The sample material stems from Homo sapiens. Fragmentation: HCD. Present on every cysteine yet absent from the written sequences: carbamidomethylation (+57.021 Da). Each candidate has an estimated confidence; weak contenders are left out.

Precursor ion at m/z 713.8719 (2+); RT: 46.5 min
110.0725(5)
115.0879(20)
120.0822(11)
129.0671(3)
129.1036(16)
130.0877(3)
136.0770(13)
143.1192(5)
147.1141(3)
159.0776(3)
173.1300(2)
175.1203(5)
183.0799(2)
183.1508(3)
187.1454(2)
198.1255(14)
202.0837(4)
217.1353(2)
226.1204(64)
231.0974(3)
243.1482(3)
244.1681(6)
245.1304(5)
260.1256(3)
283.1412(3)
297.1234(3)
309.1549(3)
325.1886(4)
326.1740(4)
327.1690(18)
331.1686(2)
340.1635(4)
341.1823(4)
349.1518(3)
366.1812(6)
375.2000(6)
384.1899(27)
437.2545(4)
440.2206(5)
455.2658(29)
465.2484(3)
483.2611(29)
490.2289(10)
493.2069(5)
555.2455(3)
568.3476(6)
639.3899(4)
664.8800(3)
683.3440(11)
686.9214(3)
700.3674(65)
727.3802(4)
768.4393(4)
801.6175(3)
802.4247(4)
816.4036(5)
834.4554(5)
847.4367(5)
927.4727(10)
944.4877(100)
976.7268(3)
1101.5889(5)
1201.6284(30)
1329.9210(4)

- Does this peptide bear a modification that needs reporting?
  No, none.

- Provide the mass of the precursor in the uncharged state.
  Subtract 1.00728 from the m/z and multiply the result by 2: 1425.729 Da.

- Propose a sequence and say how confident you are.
  PQTGVPFPLDNNK (99%)

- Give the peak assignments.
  {"944.4877": "y8", "700.3674": "y6", "226.1204": "b2", "1201.6284": "y11", "455.2658": "a5", "483.2611": "b5", "384.1899": "b4", "327.1690": "b3", "129.1036": "y1-H2O", "198.1255": "a2", "683.3440": "y6-NH3", "120.0822": "imm(F)", "927.4727": "y8-NH3", "490.2289": "y4", "375.2000": "y3", "366.1812": "b4-H2O", "245.1304": "int(PF)", "847.4367": "y7", "326.1740": "int(PLD)", "727.3802": "b7", "465.2484": "b5-H2O", "147.1141": "y1", "159.0776": "int(TG)", "243.1482": "y2-H2O", "309.1549": "b3-H2O", "130.0877": "y1-NH3", "217.1353": "int(PF-CO)"}

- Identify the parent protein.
  Interleukin-17 receptor B (IL17RB, Q9NRM6), residues 272 to 284.

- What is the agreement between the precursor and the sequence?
  Against the calculated m/z of 713.8699, the error is +2.8 ppm.